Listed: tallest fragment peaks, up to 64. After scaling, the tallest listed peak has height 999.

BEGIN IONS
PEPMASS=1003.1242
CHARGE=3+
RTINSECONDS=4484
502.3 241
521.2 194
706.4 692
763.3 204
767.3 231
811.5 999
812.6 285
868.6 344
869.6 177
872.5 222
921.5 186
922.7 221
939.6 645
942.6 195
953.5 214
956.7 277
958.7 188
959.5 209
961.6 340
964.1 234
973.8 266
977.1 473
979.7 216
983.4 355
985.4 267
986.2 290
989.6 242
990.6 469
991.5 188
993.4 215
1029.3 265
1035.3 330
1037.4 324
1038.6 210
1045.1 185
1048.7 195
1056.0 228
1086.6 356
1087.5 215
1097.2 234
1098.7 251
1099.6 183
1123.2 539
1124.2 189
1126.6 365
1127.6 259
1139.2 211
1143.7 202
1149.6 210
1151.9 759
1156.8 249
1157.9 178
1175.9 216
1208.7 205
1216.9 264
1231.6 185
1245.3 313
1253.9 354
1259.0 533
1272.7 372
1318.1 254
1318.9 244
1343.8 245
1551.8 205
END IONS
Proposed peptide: C[Carbamidomethyl]C[Carbamidomethyl]AEANPPAC[Carbamidomethyl]YGTVLAE[Carbamidomethyl]FQPLVEEPK (uncertain)
Peak annotations: 502.3 y4 | 811.5 y7 | 939.6 y8 | 1086.6 y9 | 1272.7 y10 | 1343.8 y11 | 1151.9 y20++ | 1208.7 y21++ | 521.2 b4 | 706.4 b6 | 1551.8 b14 | 868.6 b16++ | 961.6 b17++ | 1035.3 b18++ | 1253.9 b22++ | 1318.1 b23++ | 953.5 b9-H2O | 812.6 y7 isotope | 1087.5 y9 isotope

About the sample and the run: The sample was prepared from Mus musculus. The digest was prepared with trypsin. Acquired on LTQ Orbitrap Velos with CID. The fragment scans are low resolution (about ±0.5 m/z).